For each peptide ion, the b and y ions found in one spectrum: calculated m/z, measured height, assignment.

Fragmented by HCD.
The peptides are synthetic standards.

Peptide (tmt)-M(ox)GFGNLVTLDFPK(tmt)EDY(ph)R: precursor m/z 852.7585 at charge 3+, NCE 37
1592.756 [4] = y10,
1491.708 [2] = y9,
1378.624 [4] = y8,
1293.671 [4] = b10,
1263.597 [9] = y7,
1116.529 [11] = y6,
1090.535 [4] = y16++,
1070.063 [2] = b15++,
1065.560 [2] = b8,
988.490 [2] = y14++,
964.512 [5] = b7,
865.444 [11] = b6,
796.882 [5] = y10++,
752.360 [18] = b5,
746.358 [4] = y9++,
689.816 [4] = y8++,
662.218 [3] = y4,
638.317 [2] = b4,
632.302 [79] = y7++,
581.295 [5] = b3,
558.768 [20] = y6++,
533.176 [8] = y3,
510.242 [4] = y5++,
434.227 [4] = b2,
418.149 [100] = y2,
377.206 [5] = b1,
175.119 [13] = y1

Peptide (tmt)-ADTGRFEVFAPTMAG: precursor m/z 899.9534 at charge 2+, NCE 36
1498.699 [5] = y14,
1383.673 [26] = y13,
1323.689 [32] = b10,
1252.652 [22] = b9,
1105.584 [11] = b8,
1006.516 [16] = b7,
862.437 [19] = b14++,
826.919 [30] = b13++,
761.399 [100] = b12++,
730.405 [6] = b5,
710.875 [37] = b11++,
662.348 [94] = b10++,
626.830 [57] = b9++,
553.296 [29] = b8++,
547.254 [6] = y6,
517.282 [6] = b3,
503.761 [53] = b7++,
476.217 [28] = y5,
416.234 [48] = b2,
379.165 [7] = y4,
301.207 [22] = b1,
278.117 [18] = y3,
147.076 [7] = y2

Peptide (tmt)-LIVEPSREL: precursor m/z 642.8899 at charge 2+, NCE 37
942.525 [34] = y8,
868.534 [7] = b6,
829.441 [30] = y7,
781.502 [2] = b5,
730.373 [11] = y6,
684.449 [100] = b4,
601.330 [98] = y5,
577.343 [13] = b8++,
555.407 [50] = b3,
512.821 [30] = b7++,
504.278 [2] = y4,
456.338 [65] = b2,
417.246 [5] = y3,
343.254 [97] = b1,
261.145 [2] = y2,
132.102 [4] = y1

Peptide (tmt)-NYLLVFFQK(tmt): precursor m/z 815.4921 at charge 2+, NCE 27
1286.771 [11] = y8,
1254.708 [11] = b8,
1126.650 [13] = b7,
1123.708 [21] = y7,
1010.624 [36] = y6,
979.581 [27] = b6,
897.540 [49] = y5,
832.513 [91] = b5,
798.471 [100] = y4,
733.445 [56] = b4,
651.403 [43] = y3,
620.361 [56] = b3,
507.276 [41] = b2,
504.334 [25] = y2,
376.276 [40] = y1,
344.213 [32] = b1

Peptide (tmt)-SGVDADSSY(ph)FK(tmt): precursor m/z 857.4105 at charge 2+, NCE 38
1397.619 [2] = y10,
1340.597 [2] = y9,
1338.545 [4] = b10,
1241.529 [7] = y8,
1191.477 [4] = b9,
1126.502 [19] = y7,
1055.465 [7] = y6,
948.447 [9] = b8,
940.438 [38] = y5,
861.415 [10] = b7,
853.406 [9] = y4,
774.383 [61] = b6,
766.374 [8] = y3,
659.356 [13] = b5,
588.319 [100] = b4,
523.344 [26] = y2,
473.292 [25] = b3,
376.276 [47] = y1,
374.224 [28] = b2,
317.202 [25] = b1

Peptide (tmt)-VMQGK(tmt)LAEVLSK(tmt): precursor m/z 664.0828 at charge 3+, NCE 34
988.624 [6] = y7,
875.540 [15] = y6,
831.505 [36] = y11++,
807.986 [7] = b11++,
804.503 [15] = y5,
765.985 [15] = y10++,
764.470 [25] = b10++,
707.928 [41] = b9++,
701.955 [18] = y9++,
675.460 [26] = y4,
673.445 [4] = y8++,
658.394 [100] = b8++,
593.873 [37] = b7++,
588.338 [9] = b3,
576.392 [27] = y3,
558.354 [33] = b6++,
501.812 [20] = b5++,
463.308 [28] = y2,
460.279 [11] = b2,
376.276 [15] = y1,
329.239 [27] = b1

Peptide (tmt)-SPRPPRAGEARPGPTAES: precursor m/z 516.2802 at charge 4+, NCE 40
885.442 [4] = y9,
746.879 [28] = y15++,
702.905 [3] = b11++,
698.352 [3] = y14++,
658.304 [5] = y7,
653.024 [66] = b17+++,
624.854 [5] = b10++,
610.010 [80] = b16+++,
589.336 [23] = b9++,
586.330 [100] = b15+++,
582.640 [5] = y17+++,
570.356 [4] = b3,
552.648 [6] = b14+++,
524.814 [1] = b8++,
520.297 [8] = b13+++,
504.230 [3] = y5,
501.290 [3] = b12+++,
468.939 [16] = b11+++,
460.785 [5] = b6++,
416.905 [3] = b10+++,
393.226 [15] = b9+++,
350.212 [1] = b8+++,
334.208 [3] = b4++,
317.202 [32] = b1,
307.526 [15] = b6+++,
285.682 [63] = b3++,
235.092 [5] = y2,
106.050 [95] = y1

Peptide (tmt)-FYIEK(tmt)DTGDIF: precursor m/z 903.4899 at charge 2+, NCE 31
1429.741 [6] = y10,
1266.678 [3] = y9,
1254.714 [1] = b6,
1153.594 [5] = y8,
1024.551 [5] = y7,
820.950 [23] = b10++,
782.429 [6] = b4,
764.408 [100] = b9++,
706.895 [4] = b8++,
678.384 [5] = b7++,
653.386 [5] = b3,
627.860 [32] = b6++,
570.347 [4] = b5++,
540.302 [7] = b2,
377.239 [9] = b1

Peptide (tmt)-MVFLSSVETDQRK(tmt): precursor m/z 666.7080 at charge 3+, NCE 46
1538.838 [5] = y11,
1391.769 [7] = y10,
1338.681 [3] = b10,
1278.685 [13] = y9,
1191.653 [6] = y8,
1122.607 [4] = b8,
1104.621 [4] = y7,
1005.553 [4] = y6,
993.564 [2] = b7,
894.496 [13] = b6,
819.457 [2] = y12++,
807.464 [20] = b5,
775.462 [2] = y4,
769.922 [4] = y11++,
720.432 [35] = b4,
696.388 [3] = y10++,
660.435 [46] = y3,
639.846 [3] = y9++,
607.348 [98] = b3,
532.377 [3] = y2,
460.279 [97] = b2,
438.759 [6] = y5++,
388.235 [3] = y4++,
376.276 [70] = y1,
361.211 [100] = b1,
330.721 [69] = y3++,
266.692 [3] = y2++

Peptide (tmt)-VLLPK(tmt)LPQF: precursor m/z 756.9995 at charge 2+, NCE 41
1184.760 [6] = y8,
1071.676 [11] = y7,
1009.717 [9] = b5,
958.592 [76] = y6,
861.540 [7] = y5,
674.460 [7] = b8++,
561.904 [28] = b6++,
555.407 [86] = b3,
505.362 [50] = b5++,
504.282 [6] = y4,
442.323 [100] = b2,
391.198 [16] = y3,
329.239 [76] = b1,
294.145 [4] = y2

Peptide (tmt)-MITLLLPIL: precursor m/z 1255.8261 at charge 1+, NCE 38
914.595 [4] = b6,
801.511 [36] = b5,
688.427 [87] = b4,
575.342 [100] = b3,
474.295 [43] = b2,
361.211 [58] = b1,
342.239 [3] = y3,
245.186 [1] = y2

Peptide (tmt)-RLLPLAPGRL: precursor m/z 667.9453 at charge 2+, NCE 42
1047.688 [46] = b8,
949.619 [54] = y9,
893.613 [77] = b6,
836.535 [60] = y8,
822.576 [37] = b5,
723.451 [100] = y7,
709.492 [14] = b4,
612.439 [33] = b3,
602.398 [39] = b9++,
524.347 [12] = b8++,
513.314 [15] = y5,
499.355 [20] = b2,
447.310 [36] = b6++,
442.277 [39] = y4,
411.792 [32] = b5++,
386.271 [93] = b1,
288.203 [24] = y2,
132.102 [20] = y1